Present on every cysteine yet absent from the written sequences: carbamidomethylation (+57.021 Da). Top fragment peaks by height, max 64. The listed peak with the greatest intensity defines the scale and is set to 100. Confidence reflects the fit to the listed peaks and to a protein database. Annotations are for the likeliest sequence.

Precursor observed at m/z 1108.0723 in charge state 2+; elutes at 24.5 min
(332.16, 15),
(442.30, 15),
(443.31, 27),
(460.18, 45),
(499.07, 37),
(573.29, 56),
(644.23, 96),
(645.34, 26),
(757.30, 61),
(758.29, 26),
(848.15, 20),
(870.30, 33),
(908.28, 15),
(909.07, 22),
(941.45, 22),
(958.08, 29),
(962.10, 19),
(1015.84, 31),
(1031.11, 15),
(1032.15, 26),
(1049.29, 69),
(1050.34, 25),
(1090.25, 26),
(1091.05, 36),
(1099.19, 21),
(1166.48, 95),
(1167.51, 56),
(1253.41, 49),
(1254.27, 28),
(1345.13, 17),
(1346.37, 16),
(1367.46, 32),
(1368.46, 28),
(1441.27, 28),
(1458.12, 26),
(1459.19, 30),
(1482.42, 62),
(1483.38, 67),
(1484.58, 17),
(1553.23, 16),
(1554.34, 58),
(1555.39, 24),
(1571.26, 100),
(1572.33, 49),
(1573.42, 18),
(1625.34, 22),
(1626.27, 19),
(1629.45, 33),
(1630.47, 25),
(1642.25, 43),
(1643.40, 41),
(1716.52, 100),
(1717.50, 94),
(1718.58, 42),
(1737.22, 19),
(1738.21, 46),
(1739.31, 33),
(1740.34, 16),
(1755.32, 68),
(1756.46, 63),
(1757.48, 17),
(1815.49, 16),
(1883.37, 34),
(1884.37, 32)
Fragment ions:
y(3)+: 332.16
y(4)+: 460.18
b(5)+: 499.07
y(5)+: 573.29
y(6)+: 644.23
y(6)+ isotope: 645.34
y(7)+: 757.30
y(7)+ isotope: 758.29
b(8)+: 848.15
y(8)+: 870.30
y(17)++: 908.28
y(9)+: 941.45
y(18)++: 958.08
b(9)+: 962.10
y(19)++: 1015.84
b(10)-H2O+: 1031.11
b(10)-NH3+: 1032.15
b(10)+: 1049.29
b(10)+ isotope: 1050.34
parent-H2O++: 1099.19
y(11)+: 1166.48
y(11)+ isotope: 1167.51
y(12)+: 1253.41
y(12)+ isotope: 1254.27
y(13)+: 1367.46
y(13)+ isotope: 1368.46
y(14)+: 1482.42
y(14)+ isotope: 1483.38
y(15)+: 1629.45
y(15)+ isotope: 1630.47
y(16)+: 1716.52
y(16)+ isotope: 1717.50
ID: NADVVSFDNSPQALLALQQGK
Posterior probability: 99%
Formula: C96H155N27O33
Calculated monoisotopic mass: 2214.1281 Da
Precursor mass error: +0.9 ppm
Explained intensity: 57%
Backbone bonds with an ion: 16 of 20
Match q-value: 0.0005
Observed mass: 2214.130 Da
Order taken from the database: N1-A2, P11-Q12, Q19-K21

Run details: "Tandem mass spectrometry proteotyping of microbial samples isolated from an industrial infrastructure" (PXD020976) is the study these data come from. Protease: trypsin. Measured on LTQ Orbitrap. MS2 resolution: low (0.5 m/z tolerance).